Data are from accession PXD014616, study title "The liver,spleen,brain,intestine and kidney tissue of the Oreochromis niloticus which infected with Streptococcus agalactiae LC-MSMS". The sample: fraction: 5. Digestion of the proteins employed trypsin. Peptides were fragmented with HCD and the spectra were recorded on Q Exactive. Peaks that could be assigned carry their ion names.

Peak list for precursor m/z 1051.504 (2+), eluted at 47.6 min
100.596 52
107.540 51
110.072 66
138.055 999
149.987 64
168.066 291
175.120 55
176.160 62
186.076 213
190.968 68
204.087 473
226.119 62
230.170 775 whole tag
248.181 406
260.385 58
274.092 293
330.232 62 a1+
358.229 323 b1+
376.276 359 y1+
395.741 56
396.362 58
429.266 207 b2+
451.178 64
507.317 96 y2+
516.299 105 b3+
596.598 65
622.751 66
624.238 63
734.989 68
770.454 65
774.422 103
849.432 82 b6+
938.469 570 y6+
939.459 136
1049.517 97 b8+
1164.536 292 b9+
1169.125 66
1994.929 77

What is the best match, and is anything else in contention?
1. [+229.1629]-QASGEFAEDPC[+57.0215]SSMK[+229.1629] (very high)

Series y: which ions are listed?
y1, y2 and y6.

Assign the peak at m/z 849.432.
m/z 849.432 represents b6+, namely the first 6 residues (QASGEF), charge 1+.